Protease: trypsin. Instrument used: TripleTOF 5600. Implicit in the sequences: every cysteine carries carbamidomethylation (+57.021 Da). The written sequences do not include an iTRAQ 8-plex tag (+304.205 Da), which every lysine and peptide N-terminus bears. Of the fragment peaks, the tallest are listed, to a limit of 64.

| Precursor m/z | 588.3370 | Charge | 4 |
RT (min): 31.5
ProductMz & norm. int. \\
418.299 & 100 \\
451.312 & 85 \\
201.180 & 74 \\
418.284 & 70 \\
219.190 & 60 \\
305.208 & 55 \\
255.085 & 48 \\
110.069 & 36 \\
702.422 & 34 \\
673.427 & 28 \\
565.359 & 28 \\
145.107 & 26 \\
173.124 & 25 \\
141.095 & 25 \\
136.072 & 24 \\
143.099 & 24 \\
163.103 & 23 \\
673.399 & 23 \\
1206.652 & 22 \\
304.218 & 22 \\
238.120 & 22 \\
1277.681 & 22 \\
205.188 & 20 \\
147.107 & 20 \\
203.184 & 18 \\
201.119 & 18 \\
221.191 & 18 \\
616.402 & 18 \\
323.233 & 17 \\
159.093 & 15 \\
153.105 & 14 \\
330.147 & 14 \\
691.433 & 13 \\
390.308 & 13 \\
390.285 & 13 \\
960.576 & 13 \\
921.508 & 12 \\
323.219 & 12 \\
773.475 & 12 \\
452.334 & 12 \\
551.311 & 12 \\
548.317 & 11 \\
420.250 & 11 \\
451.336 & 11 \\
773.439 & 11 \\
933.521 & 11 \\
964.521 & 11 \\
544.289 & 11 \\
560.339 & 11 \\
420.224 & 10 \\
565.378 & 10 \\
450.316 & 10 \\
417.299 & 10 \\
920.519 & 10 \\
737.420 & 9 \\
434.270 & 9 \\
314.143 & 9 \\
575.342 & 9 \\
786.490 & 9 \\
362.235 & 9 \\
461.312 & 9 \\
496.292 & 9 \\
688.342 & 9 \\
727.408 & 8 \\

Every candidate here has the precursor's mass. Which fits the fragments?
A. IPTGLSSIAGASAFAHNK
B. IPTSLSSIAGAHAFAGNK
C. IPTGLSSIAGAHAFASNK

It is A, IPTGLSSIAGASAFAHNK. A count of matched b and y ions gives 12 for A, 4 for B and 9 for C.

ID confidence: 0.99
Explained peaks: 110.069 (Imm-H); 390.308 (a1); 418.299 (b1); 451.312 (y1); 496.292 (y6^2); 565.359 (y2); 616.402 (b3); 673.427 (b4); 702.422 (y3); 786.490 (b5); 920.519 (y5); 960.576 (b7); 1206.652 (y9); 1277.681 (y10)